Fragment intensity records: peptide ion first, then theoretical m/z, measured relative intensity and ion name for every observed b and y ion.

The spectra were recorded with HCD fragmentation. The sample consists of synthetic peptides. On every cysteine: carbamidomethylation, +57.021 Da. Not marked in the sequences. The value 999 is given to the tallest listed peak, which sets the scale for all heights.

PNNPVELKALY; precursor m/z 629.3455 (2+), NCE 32
182.081:310 (y1)
212.103:999 (b2)
295.165:190 (y2)
326.146:799 (b3)
366.202:20 (y3)
423.199:100 (b4)
466.776:140 (y8++)
482.267:280 (b9++)
494.297:260 (y4)
522.267:100 (b5)
523.798:30 (y9++)
538.809:110 (b10++)
607.381:150 (y5)
651.310:210 (b6)
736.424:170 (y6)
764.394:240 (b7)
835.492:70 (y7)
892.489:80 (b8)
932.545:400 (y8)
963.526:120 (b9)
1046.588:100 (y9)
1076.610:30 (b10)
1160.631:40 (y10)

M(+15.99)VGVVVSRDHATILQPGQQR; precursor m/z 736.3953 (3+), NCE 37
175.119:340 (y1)
247.111:400 (b2)
293.159:40 (y5++)
303.178:50 (y2)
304.133:330 (b3)
403.201:100 (b4)
488.258:100 (y4)
502.269:30 (b5)
548.782:100 (b10++)
584.301:60 (b11++)
585.310:999 (y5)
634.824:80 (b12++)
713.369:340 (y6)
803.924:70 (y14++)
826.453:310 (y7)
844.471:30 (b8)
853.458:270 (y15++)
902.992:509 (y16++)
939.537:110 (y8)
952.527:190 (y17++)
959.498:70 (b9)
981.037:669 (y18++)
1030.572:90 (y19++)
1040.585:210 (y9)
1111.622:130 (y10)
1248.681:200 (y11)
1363.708:30 (y12)

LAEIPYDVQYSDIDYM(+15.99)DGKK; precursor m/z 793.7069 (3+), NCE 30
147.113:50 (y1)
185.128:829 (b2)
314.171:999 (b3)
332.229:110 (y3)
427.255:70 (b4)
493.237:30 (y8++)
594.292:50 (y5)
757.355:150 (y6)
789.361:40 (y13++)
846.875:70 (y14++)
872.382:120 (y7)
928.406:50 (y15++)
976.933:639 (y16++)
985.466:70 (y8)
1033.475:70 (y17++)
1100.493:70 (y9)
1187.525:190 (y10)
1350.588:160 (y11)
1478.647:70 (y12)
1577.715:30 (y13)
1692.742:10 (y14)

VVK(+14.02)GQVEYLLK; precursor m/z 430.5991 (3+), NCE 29
147.113:300 (y1)
199.144:50 (b2)
260.197:360 (y2)
263.671:70 (b5++)
313.205:10 (b6++)
373.281:160 (y3)
398.276:30 (b4)
526.335:699 (b5)
536.344:450 (y4)
546.327:699 (y9++)
595.861:999 (y10++)
625.403:220 (b6)
665.387:330 (y5)
754.446:90 (b7)
764.455:70 (y6)
917.509:60 (b8)
949.535:120 (y8)

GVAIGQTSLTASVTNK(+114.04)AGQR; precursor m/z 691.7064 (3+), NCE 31
157.097:490 (b2)
175.119:90 (y1)
228.134:999 (b3)
303.178:30 (y2)
337.191:20 (y5++)
341.218:90 (b4)
360.199:220 (y3)
394.212:30 (y6++)
398.240:20 (b5)
431.236:270 (y4)
444.736:60 (y7++)
537.786:30 (y9++)
573.305:60 (y10++)
623.829:100 (y11++)
673.374:140 (y5)
680.371:50 (y12++)
723.887:80 (y13++)
774.410:130 (y14++)
787.417:240 (y6)
838.440:40 (y15++)
866.950:270 (y16++)
888.465:709 (y7)
923.492:70 (y17++)
950.000:20 (b19++)
959.011:40 (y18++)
987.533:280 (y8)
1074.565:689 (y9)
1145.602:490 (y10)
1246.650:589 (y11)
1359.734:120 (y12)
1446.766:120 (y13)
1547.814:60 (y14)

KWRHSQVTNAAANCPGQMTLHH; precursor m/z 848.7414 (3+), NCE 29
156.077:643 (y1)
293.136:138 (y2)
406.220:80 (y3)
460.724:276 (y8++)
461.754:103 (b7++)
507.267:103 (y4)
540.739:172 (y9++)
569.299:310 (b9++)
604.818:689 (b10++)
638.308:126 (y5)
640.336:746 (b11++)
668.798:69 (y12++)
675.855:609 (b12++)
732.876:643 (b13++)
812.892:562 (b14++)
823.388:184 (y7)
920.441:999 (y8)
1019.478:126 (b18++)
1080.471:195 (y9)
1126.544:195 (b20++)
1194.514:264 (y10)
1195.074:207 (b21++)
1265.551:172 (y11)

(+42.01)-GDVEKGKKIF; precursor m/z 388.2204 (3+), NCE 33
166.086:999 (y1)
215.066:210 (b2)
279.170:300 (y2)
286.140:130 (b5++)
296.694:50 (y5++)
314.135:90 (b3)
360.742:529 (y6++)
407.265:470 (y3)
425.263:799 (y7++)
474.797:799 (y8++)
499.287:30 (b9++)
532.311:450 (y9++)
535.360:110 (y4)
592.382:619 (y5)
720.477:440 (y6)
849.519:150 (y7)

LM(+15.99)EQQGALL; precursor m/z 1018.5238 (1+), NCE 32
245.186:70 (y2)
261.127:999 (b2)
390.169:679 (b3)
501.303:210 (y5)
518.228:799 (b4)
629.362:70 (y6)
646.286:509 (b5)
703.308:180 (b6)
758.404:40 (y7)
774.345:500 (b7)
887.429:140 (b8)

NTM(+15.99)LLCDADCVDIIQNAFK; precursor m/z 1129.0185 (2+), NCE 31
147.113:80 (y1)
216.098:230 (b2)
294.181:180 (y2)
363.133:999 (b3)
365.218:170 (y3)
476.217:779 (b4)
479.261:320 (y4)
589.301:380 (b5)
607.320:549 (y5)
720.404:509 (y6)
749.332:50 (b6)
833.488:230 (y7)
864.359:50 (b7)
935.396:30 (b8)
948.515:370 (y8)
1047.583:100 (y9)
1050.423:20 (b9)
1207.614:190 (y10)
1322.641:190 (y11)
1393.678:170 (y12)
1508.705:160 (y13)
1668.736:160 (y14)
1781.820:40 (y15)

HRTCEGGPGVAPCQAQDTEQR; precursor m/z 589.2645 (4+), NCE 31
175.119:40 (y1)
294.167:20 (b2)
303.178:100 (y2)
374.842:20 (b11+++)
388.680:10 (y6++)
399.669:40 (b7++)
432.220:40 (y3)
448.196:40 (b8++)
476.706:619 (b9++)
503.222:30 (b14+++)
526.241:649 (b10++)
526.901:30 (b15+++)
533.268:170 (y4)
561.759:999 (b11++)
568.243:30 (y9++)
610.285:40 (b12++)
616.770:260 (y10++)
648.295:280 (y5)
652.288:20 (y11++)
684.288:30 (b5)
690.301:110 (b13++)
741.310:30 (b6)
754.330:80 (b14++)
776.353:320 (y6)
789.849:50 (b15++)
798.331:90 (b7)
847.390:290 (y7)
952.405:80 (b9)
975.449:110 (y8)
1051.474:50 (b10)
1122.511:90 (b11)
1135.480:40 (y9)
1232.532:40 (y10)

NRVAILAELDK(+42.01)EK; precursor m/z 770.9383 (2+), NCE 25
147.113:250 (y1)
271.151:60 (b2)
276.155:150 (y2)
446.261:759 (y3)
554.341:150 (b5)
561.288:170 (y4)
633.364:70 (b11++)
667.425:150 (b6)
674.372:260 (y5)
697.886:60 (b12++)
738.462:220 (b7)
803.415:150 (y6)
867.505:360 (b8)
874.452:170 (y7)
980.589:220 (b9)
987.536:180 (y8)
1095.616:999 (b10)
1171.657:50 (y10)
1265.721:220 (b11)
1270.725:150 (y11)
1394.764:440 (b12)

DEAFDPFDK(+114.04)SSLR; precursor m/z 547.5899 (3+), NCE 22
175.119:10 (y1)
245.077:480 (b2)
316.114:160 (b3)
352.706:30 (y5++)
375.235:20 (y3)
410.220:40 (y6++)
462.267:70 (y4)
463.182:20 (b4)
483.754:20 (y7++)
532.280:749 (y8++)
578.209:40 (b5)
589.794:290 (y9++)
663.328:400 (y10++)
698.846:999 (y11++)
704.405:30 (y5)
819.432:50 (y6)
966.500:10 (y7)
1063.553:60 (y8)
1178.580:20 (y9)

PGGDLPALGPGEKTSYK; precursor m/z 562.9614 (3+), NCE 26
147.113:100 (y1)
155.081:130 (b2)
212.103:60 (b3)
310.176:40 (y2)
313.679:10 (y5++)
327.130:230 (b4)
397.208:30 (y3)
440.214:380 (b5)
455.237:739 (y8++)
483.748:819 (y9++)
498.256:60 (y4)
540.290:270 (y10++)
575.809:40 (y11++)
608.304:819 (b7)
624.335:849 (y12++)
626.351:60 (y5)
680.877:280 (y13++)
689.354:10 (b15++)
721.388:170 (b8)
738.391:40 (y14++)
755.393:50 (y6)
766.901:310 (y15++)
778.409:180 (b9)
795.412:999 (y16++)
812.415:120 (y7)
909.468:519 (y8)
966.489:579 (y9)
1061.526:30 (b12)
1079.573:90 (y10)
1150.610:30 (y11)
1247.663:70 (y12)